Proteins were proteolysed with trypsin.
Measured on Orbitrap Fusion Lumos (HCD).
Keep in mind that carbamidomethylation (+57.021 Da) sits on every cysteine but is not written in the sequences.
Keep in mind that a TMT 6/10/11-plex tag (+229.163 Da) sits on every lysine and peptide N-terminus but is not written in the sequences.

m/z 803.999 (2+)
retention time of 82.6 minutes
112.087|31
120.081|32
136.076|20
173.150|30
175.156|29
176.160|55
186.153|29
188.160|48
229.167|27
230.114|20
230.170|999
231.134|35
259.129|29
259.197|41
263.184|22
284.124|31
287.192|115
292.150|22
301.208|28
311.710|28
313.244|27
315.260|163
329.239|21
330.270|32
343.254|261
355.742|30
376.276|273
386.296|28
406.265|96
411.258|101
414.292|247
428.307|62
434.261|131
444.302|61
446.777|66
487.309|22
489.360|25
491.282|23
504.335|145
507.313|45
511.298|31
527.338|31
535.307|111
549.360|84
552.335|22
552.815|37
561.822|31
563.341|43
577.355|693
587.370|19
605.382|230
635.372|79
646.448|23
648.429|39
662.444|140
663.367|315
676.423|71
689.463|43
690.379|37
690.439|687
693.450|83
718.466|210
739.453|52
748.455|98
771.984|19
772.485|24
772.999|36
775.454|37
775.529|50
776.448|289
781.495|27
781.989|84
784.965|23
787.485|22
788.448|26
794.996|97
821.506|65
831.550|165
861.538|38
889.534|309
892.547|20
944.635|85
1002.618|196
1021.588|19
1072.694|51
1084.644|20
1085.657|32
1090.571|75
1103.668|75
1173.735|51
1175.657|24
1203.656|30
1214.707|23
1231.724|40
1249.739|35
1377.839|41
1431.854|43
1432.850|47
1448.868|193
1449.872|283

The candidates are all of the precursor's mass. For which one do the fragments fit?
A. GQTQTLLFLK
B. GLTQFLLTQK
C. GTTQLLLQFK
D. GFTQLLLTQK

GFTQLLLTQK, option D.

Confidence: 0.99
Peak annotations: 120.081 -> immonium F, 230.170 -> cleaved tag, 259.197 -> a1, 287.192 -> b1, 376.276 -> y1, 406.265 -> a2, 434.261 -> b2, 487.309 -> y2-NH3, 504.335 -> y2, 507.313 -> a3, 535.307 -> b3, 587.370 -> y8(2+), 605.382 -> y3, 635.372 -> a4, 663.367 -> b4, 718.466 -> y4, 748.455 -> a5, 776.448 -> b5, 794.996 -> prec-H2O(2+), 831.550 -> y5, 861.538 -> a6, 889.534 -> b6, 944.635 -> y6, 1002.618 -> b7, 1072.694 -> y7, 1085.657 -> b8-H2O, 1103.668 -> b8, 1173.735 -> y8, 1214.707 -> b9-NH3, 1231.724 -> b9